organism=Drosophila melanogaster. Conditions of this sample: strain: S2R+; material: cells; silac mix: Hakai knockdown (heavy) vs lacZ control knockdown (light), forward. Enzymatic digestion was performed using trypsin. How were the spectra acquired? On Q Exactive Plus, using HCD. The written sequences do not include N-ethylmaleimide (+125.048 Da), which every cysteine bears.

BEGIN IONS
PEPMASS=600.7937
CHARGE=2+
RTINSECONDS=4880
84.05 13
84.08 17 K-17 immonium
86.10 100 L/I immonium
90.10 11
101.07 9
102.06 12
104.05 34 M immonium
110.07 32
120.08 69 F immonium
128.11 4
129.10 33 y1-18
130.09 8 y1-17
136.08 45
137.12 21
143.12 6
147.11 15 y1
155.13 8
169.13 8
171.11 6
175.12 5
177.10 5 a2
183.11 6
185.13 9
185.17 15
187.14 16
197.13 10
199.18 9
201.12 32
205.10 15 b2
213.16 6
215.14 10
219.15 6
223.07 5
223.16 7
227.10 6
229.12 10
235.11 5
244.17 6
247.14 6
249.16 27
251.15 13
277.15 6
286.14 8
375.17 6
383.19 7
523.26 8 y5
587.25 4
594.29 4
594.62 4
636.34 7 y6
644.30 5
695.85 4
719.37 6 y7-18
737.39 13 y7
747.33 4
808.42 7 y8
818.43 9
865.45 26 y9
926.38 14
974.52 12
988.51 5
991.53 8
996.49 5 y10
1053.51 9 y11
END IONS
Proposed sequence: FGMGATLSGTMK
Confidence: high
Modified residues: none; Elemental formula: C51H85N13O16S2; Error: +4.1 ppm